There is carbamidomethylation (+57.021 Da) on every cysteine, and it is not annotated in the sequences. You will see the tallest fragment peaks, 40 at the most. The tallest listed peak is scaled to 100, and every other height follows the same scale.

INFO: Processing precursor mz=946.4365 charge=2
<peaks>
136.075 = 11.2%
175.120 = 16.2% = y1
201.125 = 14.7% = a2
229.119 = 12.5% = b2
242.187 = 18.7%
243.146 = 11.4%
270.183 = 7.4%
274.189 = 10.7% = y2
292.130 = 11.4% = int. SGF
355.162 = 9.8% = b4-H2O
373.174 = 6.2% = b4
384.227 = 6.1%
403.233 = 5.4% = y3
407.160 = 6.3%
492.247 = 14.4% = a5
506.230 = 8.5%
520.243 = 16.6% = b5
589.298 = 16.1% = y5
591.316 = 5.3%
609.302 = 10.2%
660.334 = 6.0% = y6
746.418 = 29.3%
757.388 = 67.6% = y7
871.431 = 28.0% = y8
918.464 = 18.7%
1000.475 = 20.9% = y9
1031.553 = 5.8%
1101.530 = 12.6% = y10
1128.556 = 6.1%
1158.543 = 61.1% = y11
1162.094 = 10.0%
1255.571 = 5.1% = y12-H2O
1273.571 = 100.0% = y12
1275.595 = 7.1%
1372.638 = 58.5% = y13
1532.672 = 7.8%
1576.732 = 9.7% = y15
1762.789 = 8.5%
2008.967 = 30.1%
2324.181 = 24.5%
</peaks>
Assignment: DLSGFVDGTENPAGEEVR
Est. probability: 0.99
Molecular formula: C79H122N22O32; Calculated monoisotopic mass: 1890.8595 Da; Share of listed intensity explained: 68%; Bond coverage: 15 of 17; Neutral mass: 1890.858 Da

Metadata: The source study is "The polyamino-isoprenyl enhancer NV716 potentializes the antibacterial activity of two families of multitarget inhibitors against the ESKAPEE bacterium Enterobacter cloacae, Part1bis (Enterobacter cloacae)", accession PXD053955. The sample derives from Enterobacter cloacae. The sample: strain: ATCC 23355; material: cell lysate; extract: streptavidin enrichment of click-labelled proteins. For digestion, trypsin was used. The spectra were recorded on Q Exactive Plus. These are deconvoluted peaks, so an ion of higher charge, the precursor included, can appear at its 1+ m/z.